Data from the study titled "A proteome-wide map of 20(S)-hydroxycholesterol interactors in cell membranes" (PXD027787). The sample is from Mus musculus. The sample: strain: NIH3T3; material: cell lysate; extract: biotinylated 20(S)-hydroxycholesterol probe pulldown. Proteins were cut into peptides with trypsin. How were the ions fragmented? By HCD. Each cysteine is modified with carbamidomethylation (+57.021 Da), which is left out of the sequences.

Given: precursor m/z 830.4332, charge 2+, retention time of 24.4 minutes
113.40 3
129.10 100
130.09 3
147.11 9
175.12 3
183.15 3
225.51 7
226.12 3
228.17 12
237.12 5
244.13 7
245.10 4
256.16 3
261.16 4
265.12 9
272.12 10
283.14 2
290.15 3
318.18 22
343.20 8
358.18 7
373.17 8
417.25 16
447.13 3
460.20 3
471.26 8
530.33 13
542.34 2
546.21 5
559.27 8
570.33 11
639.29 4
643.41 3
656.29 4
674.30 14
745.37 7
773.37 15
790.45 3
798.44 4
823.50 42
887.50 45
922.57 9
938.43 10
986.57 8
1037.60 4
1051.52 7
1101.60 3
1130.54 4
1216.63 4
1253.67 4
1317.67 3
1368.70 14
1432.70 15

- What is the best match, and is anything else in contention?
  VKDTDDVPM[Oxidation]ILVGNK 99%

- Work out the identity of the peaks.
  129.10: y1-H2O | 887.50: y8 | 823.50: y8-CH4SO | 318.18: y3 | 417.25: y4 | 773.37: b7 | 1432.70: y13 | 674.30: b6 | 1368.70: y13-CH4SO | 530.33: y5 | 228.17: b2 | 570.33: int PM[Oxidation]ILV | 922.57: y9-CH4SO | 147.11: y1 | 471.26: int PM[Oxidation]IL | 986.57: y9 | 343.20: b3 | 559.27: b5 | 244.13: y2-NH3 | 358.18: int PM[Oxidation]I | 745.37: a7 | 1216.63: y11 | 798.44: parent-CH4SO++ | 245.10: int PM[Oxidation] | 656.29: b6-H2O | 1037.60: y10-CH4SO | 1253.67: y12-CH4SO | 261.16: y2 | 1130.54: b10 | 1101.60: y10 | 1317.67: y12 | 790.45: y7 | 643.41: y6 | 130.09: y1-NH3 | 460.20: int KDTD | 447.13: int DTDD

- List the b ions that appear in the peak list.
  b2, b3, b5, b6, b7 and b10.

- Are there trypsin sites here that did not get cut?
  1 missed: after K2.